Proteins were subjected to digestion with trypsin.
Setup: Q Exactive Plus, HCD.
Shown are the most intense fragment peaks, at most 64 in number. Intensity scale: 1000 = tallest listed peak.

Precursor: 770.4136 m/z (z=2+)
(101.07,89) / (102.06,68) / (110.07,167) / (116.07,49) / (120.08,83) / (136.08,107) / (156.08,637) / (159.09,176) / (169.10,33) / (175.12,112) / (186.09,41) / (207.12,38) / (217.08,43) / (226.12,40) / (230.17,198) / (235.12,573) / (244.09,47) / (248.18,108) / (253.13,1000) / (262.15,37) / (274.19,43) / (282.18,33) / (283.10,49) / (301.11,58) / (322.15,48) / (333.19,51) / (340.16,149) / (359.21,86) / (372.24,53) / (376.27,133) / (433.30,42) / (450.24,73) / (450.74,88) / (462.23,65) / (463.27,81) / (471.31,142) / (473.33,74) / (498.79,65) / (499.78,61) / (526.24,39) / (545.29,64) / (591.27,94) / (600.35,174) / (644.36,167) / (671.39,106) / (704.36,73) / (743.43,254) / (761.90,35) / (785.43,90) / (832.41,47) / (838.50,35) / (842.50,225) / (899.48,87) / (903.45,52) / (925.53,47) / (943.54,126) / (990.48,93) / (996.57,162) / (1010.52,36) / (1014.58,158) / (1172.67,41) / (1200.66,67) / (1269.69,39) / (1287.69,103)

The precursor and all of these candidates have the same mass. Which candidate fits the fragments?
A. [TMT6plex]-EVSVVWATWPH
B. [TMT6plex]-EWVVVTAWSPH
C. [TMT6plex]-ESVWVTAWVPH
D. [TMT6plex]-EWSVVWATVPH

Chosen: B ([TMT6plex]-EWVVVTAWSPH).

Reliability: 99%
Ion assignments: 253.13 [y(2)+], 156.08 [y(1)+], 235.12 [y(2)-H2O+], 743.43 [b(4)+], 842.50 [b(5)+], 230.17 [tag ion], 159.09 [W immonium], 110.07 [H immonium], 644.36 [b(3)+], 996.57 [b(7)-H2O+], 1014.58 [b(7)+], 340.16 [y(3)+], 943.54 [b(6)+], 1287.69 [b(9)+], 359.21 [b(1)+], 102.06 [E immonium], 1200.66 [b(8)+], 545.29 [b(2)+], 322.15 [y(3)-H2O+], 925.53 [b(6)-H2O+], 1172.67 [a(8)+], 526.24 [y(4)+], 1269.69 [b(9)-H2O+], 761.90 [parent-NH3++]